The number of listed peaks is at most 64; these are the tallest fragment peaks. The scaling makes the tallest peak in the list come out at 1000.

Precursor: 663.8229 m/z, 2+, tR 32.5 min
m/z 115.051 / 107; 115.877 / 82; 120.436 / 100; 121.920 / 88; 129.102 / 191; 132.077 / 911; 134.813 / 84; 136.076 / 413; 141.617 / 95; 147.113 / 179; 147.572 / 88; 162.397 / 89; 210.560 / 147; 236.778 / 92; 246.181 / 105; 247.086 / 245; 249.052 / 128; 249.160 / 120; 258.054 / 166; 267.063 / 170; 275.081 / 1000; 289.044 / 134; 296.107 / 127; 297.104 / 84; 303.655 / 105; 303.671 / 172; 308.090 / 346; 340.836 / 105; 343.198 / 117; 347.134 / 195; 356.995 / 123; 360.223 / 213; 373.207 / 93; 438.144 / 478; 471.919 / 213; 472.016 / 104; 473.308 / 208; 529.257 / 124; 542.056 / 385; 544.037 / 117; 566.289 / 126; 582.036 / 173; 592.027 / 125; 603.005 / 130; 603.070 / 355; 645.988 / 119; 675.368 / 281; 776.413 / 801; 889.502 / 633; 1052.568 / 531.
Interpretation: NC[+57.0215]YLTSDLNVK
Estimated confidence: high, 99%
Alternatives: none in contention
Formula: C56H91N15O20S
Share of listed intensity explained: 49%
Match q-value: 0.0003
Protein's organism: Mus musculus
Measured neutral mass: 1325.631 Da
Order not fixed by the main ion series: N1-C2, S6-D7
What each peak is:
mz,ion
147.11,y1
246.18,y2
360.22,y3
473.31,y4
675.37,y6
776.41,y7
889.50,y8
1052.57,y9
275.08,b2
438.14,b3
129.10,y1-H2O
343.20,y3-NH3
258.05,b2-NH3
247.09,a2
136.08,imm. Y

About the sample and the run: In terms of species, the sample is from Mus musculus. Experimental condition: strain: N2a; material: cell lysate; treatment: PLA2G6 antibody pull-down; medium: DMEM with 10% fetal bovine serum; extract: co-immunoprecipitation, in-gel trypsin digest. Enzyme: trypsin. The spectra come from Q Exactive, and fragmentation was by HCD.